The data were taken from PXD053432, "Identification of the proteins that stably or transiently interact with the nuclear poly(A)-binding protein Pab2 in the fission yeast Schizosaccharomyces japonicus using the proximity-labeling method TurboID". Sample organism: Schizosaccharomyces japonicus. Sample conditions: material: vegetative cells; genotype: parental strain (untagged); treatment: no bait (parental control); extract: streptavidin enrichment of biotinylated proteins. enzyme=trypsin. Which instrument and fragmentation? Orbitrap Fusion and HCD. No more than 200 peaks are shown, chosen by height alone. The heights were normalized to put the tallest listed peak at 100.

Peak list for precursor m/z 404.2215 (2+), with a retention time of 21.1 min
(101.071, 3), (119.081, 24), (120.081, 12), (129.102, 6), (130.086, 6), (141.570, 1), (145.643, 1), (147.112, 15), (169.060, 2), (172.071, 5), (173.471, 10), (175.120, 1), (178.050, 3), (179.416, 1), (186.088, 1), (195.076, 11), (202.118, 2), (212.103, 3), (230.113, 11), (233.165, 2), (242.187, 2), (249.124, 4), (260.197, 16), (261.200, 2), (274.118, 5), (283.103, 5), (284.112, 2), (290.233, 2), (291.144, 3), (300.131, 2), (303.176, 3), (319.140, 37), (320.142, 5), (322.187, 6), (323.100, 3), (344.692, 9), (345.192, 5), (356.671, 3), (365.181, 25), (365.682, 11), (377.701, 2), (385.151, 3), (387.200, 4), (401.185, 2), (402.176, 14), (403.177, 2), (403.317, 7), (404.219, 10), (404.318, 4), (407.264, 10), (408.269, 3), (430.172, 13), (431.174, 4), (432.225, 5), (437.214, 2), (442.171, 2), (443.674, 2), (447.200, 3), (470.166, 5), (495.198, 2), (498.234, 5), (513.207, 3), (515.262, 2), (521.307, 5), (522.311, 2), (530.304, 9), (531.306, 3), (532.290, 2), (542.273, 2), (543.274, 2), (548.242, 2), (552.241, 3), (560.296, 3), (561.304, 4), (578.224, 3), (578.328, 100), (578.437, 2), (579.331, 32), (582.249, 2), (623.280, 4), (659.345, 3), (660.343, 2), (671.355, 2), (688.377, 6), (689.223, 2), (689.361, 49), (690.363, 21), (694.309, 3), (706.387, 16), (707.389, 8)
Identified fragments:
ion	m/z
y1 +K	147.112
y2 +L	260.197
y3 +F	407.264
y4 +N	521.307
y5 +G	578.328
y6 +Q	706.387
b2 +TQ	230.113
b5 +GNF	548.242
y1-H2O	129.102
y1-NH3	130.086
y2-H2O	242.187
y5-NH3	561.304
y6-NH3	689.361
b2-H2O	212.103
a2	202.118
p^2	404.219
int. GN	172.071
int. QG	186.088
int. QGN	300.131
int. GNF	319.140
int. GNFL	432.225
int. QGNF	447.200
immonium Q	101.071
immonium F	120.081
y2+i	261.200
int. GNF+i	320.142
y3+i	408.269
y4+i	522.311
y5+i	579.331
y6-NH3+i	690.363
y6+i	707.389
Putative peptide: TQGNFLK, secure
Modified residues: none
Calculated mass: 806.4287 Da
Explained intensity: 60%
Bonds covered: 6 of 6
Organism: Schizosaccharomyces japonicus
Observed mass: 806.428 Da